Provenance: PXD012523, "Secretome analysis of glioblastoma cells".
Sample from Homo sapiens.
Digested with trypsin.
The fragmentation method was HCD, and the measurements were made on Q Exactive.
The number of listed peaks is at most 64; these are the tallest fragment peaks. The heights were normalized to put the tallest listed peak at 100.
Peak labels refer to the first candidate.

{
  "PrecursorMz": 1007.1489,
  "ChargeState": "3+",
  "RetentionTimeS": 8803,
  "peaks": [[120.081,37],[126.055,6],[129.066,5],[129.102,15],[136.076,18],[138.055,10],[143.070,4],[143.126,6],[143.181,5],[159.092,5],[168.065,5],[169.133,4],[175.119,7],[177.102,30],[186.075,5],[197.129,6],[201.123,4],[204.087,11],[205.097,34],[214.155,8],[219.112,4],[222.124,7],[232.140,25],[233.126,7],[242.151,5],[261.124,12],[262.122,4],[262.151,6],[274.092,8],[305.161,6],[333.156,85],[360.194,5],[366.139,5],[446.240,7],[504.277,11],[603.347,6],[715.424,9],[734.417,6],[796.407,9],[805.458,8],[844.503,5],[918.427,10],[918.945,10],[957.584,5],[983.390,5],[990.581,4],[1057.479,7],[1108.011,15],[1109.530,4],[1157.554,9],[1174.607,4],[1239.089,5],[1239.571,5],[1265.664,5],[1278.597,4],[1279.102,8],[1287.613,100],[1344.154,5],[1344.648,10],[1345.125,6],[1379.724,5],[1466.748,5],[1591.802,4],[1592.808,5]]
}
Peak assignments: 120.081: immonium F | 136.076: immonium Y | 175.119: y1 | 177.102: a2 | 201.123: internal VT | 205.097: b2 | 214.155: internal QI-CO | 232.140: y2 | 233.126: internal PY-CO | 242.151: internal QI | 261.124: internal PY | 305.161: a3 | 333.156: b3 | 360.194: internal PYV | 446.240: b4 | 715.424: y6 | 796.407: y13(2+) | 918.427: y15(2+) | 1057.479: y17(2+) | 1108.011: y18(2+) | 1157.554: y19(2+) | 1239.089: y20(2+) | 1278.597: y21-H2O(2+) | 1279.102: y21-NH3(2+) | 1287.613: y21(2+) | 1344.154: y22(2+) | 1344.648: y22(2+)+i | 1591.802: y13 | 1592.808: y13+i
Plausible peptides:
- GFQIPYVTYDEDYEQLVEDIVRDGR | 99%
PTMs: none; Theoretical neutral mass: 3018.4247 Da; Share of listed intensity explained: 69%; Bonds covered: 12 of 24; From protein: Signal peptide, CUB and EGF-like domain-containing protein 3 (SCUBE3, Q8IX30); Residues: 908-932; Protein's organism: Homo sapiens; Precursor neutral mass: 3018.425 Da